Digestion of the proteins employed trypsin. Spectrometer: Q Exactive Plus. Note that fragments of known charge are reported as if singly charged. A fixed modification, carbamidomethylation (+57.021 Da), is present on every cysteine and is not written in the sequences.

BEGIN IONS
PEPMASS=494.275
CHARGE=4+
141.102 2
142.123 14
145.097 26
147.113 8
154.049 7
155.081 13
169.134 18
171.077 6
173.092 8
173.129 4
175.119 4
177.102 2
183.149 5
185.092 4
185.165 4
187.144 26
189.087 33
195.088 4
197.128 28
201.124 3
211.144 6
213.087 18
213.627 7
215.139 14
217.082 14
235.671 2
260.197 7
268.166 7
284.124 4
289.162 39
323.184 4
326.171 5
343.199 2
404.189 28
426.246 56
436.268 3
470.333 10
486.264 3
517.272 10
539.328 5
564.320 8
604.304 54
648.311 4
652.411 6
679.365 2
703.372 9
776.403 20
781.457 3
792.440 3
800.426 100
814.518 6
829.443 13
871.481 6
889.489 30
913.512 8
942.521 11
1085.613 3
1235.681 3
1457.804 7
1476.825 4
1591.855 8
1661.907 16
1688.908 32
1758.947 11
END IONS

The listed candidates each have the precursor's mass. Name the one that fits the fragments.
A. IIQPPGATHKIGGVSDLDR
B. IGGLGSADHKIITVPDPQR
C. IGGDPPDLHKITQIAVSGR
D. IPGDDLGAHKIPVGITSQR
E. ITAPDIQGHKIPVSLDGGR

Select E (ITAPDIQGHKIPVSLDGGR).

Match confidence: confident, 99%
Fragment assignments: 145.10 -> int(TA-CO); 155.08 -> int(TA-H2O); 173.09 -> int(TA); 173.13 -> int(SL-CO); 175.12 -> y1; 183.15 -> int(IP-CO); 185.09 -> int(PD-CO); 187.14 -> a2; 195.09 -> int(GH); 197.13 -> b2-H2O; 201.12 -> int(SL); 211.14 -> int(IP); 213.09 -> int(PD); 215.14 -> b2; 268.17 -> b3-H2O; 284.12 -> int(APD); 289.16 -> y3; 323.18 -> int(GHK); 326.17 -> int(PDI); 404.19 -> y4; 436.27 -> int(GHKI); 517.27 -> y5; 604.30 -> y6; 648.31 -> int(PDIQGH); 703.37 -> y7; 800.43 -> y8; 913.51 -> y9; 1235.68 -> y12; 1457.80 -> b14; 1476.83 -> y14; 1591.86 -> y15; 1688.91 -> y16